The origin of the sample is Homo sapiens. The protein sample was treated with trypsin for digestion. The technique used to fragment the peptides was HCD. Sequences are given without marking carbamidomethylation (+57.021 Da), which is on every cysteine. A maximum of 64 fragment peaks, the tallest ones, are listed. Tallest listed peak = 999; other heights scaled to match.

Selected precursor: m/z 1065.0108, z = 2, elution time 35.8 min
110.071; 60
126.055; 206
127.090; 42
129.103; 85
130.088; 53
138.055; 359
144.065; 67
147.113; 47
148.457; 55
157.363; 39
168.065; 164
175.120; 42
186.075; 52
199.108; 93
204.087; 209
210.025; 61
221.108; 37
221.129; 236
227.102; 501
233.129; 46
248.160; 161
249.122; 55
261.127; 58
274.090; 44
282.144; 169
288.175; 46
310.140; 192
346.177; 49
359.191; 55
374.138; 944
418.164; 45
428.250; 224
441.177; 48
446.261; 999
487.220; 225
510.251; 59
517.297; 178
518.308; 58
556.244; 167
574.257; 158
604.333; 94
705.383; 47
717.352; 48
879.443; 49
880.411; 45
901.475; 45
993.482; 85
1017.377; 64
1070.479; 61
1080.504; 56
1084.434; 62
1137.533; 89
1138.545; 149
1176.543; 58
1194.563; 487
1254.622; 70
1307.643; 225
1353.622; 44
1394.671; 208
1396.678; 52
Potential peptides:
- TFPEM(+15.99)LSLGGSGGSSTSAPTTK | 99%
Modifications: oxidation on M5
Chemical formula: C89H145N23O35S
Precursor mass error: +3.6 ppm
Explained intensity: 65%
Order taken from the database: T1-F2, E4-L6, P19-T20
Fragment annotation:
- 129.103: y1-H2O
- 130.088: y1-NH3
- 147.113: y1
- 199.108: internal PT
- 221.129: a2
- 227.102: internal PE
- 248.160: y2
- 249.122: b2
- 261.127: internal M(+15.99)L
- 346.177: b3
- 374.138: internal PEM(+15.99)
- 428.250: y4-H2O
- 446.261: y4
- 487.220: internal PEM(+15.99)L
- 517.297: y5
- 574.257: internal PEM(+15.99)LS
- 604.333: y6
- 705.383: y7
- 879.443: y9
- 993.482: y11
- 1080.504: y12
- 1137.533: y13
- 1176.543: y14-H2O
- 1194.563: y14
- 1307.643: y15
- 1394.671: y16